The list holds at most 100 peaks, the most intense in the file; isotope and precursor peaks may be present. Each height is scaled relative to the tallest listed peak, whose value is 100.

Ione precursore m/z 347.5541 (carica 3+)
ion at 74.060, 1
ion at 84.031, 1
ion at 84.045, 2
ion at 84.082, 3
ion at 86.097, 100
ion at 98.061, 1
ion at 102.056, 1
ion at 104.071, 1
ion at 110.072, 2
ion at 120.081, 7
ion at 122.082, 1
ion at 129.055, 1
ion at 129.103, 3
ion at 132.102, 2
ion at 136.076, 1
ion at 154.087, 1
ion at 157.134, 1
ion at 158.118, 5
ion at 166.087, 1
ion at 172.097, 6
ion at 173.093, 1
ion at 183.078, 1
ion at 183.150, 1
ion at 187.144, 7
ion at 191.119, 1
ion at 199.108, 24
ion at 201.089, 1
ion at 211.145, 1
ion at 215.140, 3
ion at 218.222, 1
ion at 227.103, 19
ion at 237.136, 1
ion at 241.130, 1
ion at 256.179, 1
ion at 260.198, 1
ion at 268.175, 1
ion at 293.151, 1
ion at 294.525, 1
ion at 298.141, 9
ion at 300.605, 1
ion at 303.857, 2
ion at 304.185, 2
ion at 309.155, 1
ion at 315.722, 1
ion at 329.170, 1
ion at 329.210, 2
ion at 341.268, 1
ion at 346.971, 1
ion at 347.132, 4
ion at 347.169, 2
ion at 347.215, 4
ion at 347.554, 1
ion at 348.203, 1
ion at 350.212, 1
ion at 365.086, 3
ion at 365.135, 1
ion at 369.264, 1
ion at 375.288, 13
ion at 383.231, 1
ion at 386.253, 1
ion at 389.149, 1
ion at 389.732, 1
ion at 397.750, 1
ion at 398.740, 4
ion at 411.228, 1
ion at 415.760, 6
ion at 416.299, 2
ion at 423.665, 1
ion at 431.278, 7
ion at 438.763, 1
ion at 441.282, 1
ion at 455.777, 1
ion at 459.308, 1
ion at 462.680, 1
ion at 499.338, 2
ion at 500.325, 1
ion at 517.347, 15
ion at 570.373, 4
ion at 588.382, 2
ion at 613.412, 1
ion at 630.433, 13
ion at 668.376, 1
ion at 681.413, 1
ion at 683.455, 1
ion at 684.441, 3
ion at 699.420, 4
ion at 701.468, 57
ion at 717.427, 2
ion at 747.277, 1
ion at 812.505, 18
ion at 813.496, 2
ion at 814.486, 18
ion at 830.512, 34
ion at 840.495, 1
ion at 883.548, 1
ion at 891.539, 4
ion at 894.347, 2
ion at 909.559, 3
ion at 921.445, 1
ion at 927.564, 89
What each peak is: 132.102 (y1 +L), 260.198 (y2 +K), 416.299 (y3 +R), 517.347 (y4 +T), 630.433 (y5 +L), 315.722 (y5++), 701.468 (y6 +A), 830.512 (y7 +E), 415.760 (y7++), 927.564 (y8 +P), 211.145 (b2 +IP), 411.228 (b4 +EA), 909.559 (b8), 499.338 (y4-H2O), 500.325 (y4-NH3), 683.455 (y6-H2O), 684.441 (y6-NH3), 812.505 (y7-H2O), 455.777 (y8-NH3++), 891.539 (b8-H2O), 183.150 (a2), 383.231 (a4), 347.554 (precursor+++), 173.093 (int(EA-CO)), 183.078 (int(EA-H2O)), 187.144 (int(LT-CO)), 199.108 (int(PE-CO)), 201.089 (int(EA)), 215.140 (int(LT)), 227.103 (int(PE)), 298.141 (int(PEA)), 386.253 (int(TRK)), 668.376 (int(PEALTR)), 74.060 (T immonium), 84.045 (E-H2O immonium), 84.082 (K-NH3 immonium), 86.097 (L/I immonium), 102.056 (E immonium)
Peptide: IPEALTRKL
Confidence in the match: near certain
Chemical formula: C47H85N13O13; Calculated mass: 1039.6390 Da; Intensity explained: 78%; Bonds covered: 8 of 8; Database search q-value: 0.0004; Protein: ATP-citrate synthase (ACLY, P53396); Protein's organism: Homo sapiens; Precursor neutral mass: 1039.640 Da; Order not shown by the fragments: none

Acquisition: Sample source (organism): Homo sapiens. Digestion: none; peptides measured without protease treatment. Measured on orbitrap.